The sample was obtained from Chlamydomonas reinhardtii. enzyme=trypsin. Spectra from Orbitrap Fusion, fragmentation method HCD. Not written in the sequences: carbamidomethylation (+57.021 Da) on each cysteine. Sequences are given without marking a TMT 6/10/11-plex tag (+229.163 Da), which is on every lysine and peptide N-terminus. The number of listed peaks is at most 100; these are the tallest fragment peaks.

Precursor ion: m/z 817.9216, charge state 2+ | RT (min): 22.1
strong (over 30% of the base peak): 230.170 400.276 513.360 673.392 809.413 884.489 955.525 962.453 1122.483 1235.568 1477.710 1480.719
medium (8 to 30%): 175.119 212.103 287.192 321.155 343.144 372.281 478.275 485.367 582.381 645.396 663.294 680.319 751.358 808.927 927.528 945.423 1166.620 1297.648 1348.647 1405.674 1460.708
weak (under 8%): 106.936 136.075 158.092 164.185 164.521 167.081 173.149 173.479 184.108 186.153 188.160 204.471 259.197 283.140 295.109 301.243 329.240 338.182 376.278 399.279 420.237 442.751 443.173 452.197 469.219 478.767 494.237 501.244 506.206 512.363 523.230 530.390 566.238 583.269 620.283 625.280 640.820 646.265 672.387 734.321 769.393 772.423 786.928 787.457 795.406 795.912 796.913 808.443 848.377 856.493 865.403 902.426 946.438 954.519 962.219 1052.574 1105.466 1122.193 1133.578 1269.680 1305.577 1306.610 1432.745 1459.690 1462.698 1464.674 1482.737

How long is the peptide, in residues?
Length: 12 residues.

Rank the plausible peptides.
GLLCPNAPNMYR [firm, 99%]

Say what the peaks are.
136.075 → imm Y
158.092 → y1-NH3
175.119 → y1
184.108 → int. PN-CO
212.103 → int. PN
230.170 → tag ion
259.197 → a1
283.140 → int. PNA
287.192 → b1
295.109 → int. MY
321.155 → y2-NH3
338.182 → y2
343.144 → int. PNM
372.281 → a2
400.276 → b2
443.173 → int. CPNA
452.197 → y3-NH3
469.219 → y3
485.367 → a3
494.237 → int. PNAPN
506.206 → int. PNMY
513.360 → b3
566.238 → y4-NH3
583.269 → y4
625.280 → int. PNAPNM
645.396 → a4
663.294 → y5-NH3
673.392 → b4
680.319 → y5
751.358 → y6
809.413 → parent-NH3²⁺
848.377 → y7-NH3
856.493 → a6
865.403 → y7
884.489 → b6
927.528 → a7
945.423 → y8-NH3
955.525 → b7
962.453 → y8
1052.574 → b8
1105.466 → y9-NH3
1122.483 → y9
1166.620 → b9
1235.568 → y10
1348.647 → y11

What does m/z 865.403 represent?
That's y7 at m/z 865.403, in other words the last 7 residues (NAPNMYR), charge 1+.

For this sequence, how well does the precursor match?
Error +0.9 ppm vs. calculated m/z 817.9209.

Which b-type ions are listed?
b1, b2, b3, b4, b6, b7, b8 and b9.

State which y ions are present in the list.
y1, y2, y3, y4, y5, y6, y7, y8, y9, y10 and y11.